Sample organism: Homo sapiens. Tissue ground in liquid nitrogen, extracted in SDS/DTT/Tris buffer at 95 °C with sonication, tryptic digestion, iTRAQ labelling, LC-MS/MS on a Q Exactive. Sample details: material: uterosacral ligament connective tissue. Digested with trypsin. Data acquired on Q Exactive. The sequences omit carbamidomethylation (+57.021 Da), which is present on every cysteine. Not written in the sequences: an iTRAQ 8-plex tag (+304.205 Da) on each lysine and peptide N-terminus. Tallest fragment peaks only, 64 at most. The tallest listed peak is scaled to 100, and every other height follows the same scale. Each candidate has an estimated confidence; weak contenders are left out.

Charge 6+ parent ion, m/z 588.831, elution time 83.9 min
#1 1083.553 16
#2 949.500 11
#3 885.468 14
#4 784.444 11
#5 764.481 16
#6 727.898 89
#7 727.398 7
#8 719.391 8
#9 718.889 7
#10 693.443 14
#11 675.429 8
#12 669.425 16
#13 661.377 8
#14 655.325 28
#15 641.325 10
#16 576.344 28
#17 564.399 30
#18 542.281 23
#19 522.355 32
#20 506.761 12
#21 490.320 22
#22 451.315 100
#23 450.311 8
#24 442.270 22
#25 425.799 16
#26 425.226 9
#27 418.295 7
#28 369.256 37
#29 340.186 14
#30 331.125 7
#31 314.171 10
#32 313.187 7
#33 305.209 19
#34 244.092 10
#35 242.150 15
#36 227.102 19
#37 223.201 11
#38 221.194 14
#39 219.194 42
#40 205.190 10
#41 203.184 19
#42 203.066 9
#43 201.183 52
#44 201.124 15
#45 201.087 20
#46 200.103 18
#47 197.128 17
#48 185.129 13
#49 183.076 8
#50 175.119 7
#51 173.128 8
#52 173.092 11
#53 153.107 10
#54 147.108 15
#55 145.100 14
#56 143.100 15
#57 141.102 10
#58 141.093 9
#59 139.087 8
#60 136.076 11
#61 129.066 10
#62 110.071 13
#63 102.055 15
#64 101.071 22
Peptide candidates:
1. KLEGDSTDLSDQIAELQAQIAELK, secure
Theoretical neutral mass: 3526.9498 Da | Species: Homo sapiens | Measured neutral mass: 3526.942 Da | Residues whose order the peaks leave open: G4-D5, S6-D8, S10-D11, I13-I20
What each peak is: y1 451.315; b8 2+ 727.898; b1 2+ 369.256; y2 564.399; b5 2+ 576.344; Q immonium 101.071; b3 2+ 490.320; whole tag 305.209; b2 2+ 425.799; y4 764.481; E immonium 102.055; y3 693.443; b11 2+ 885.468; b12 2+ 949.500; b9 2+ 784.444; int IAE 314.171; b7-H2O 2+ 661.377; y3-H2O 675.429; b8-NH3 2+ 719.391; int QIA 313.187; b8-H2O 2+ 718.889; int SDQ 331.125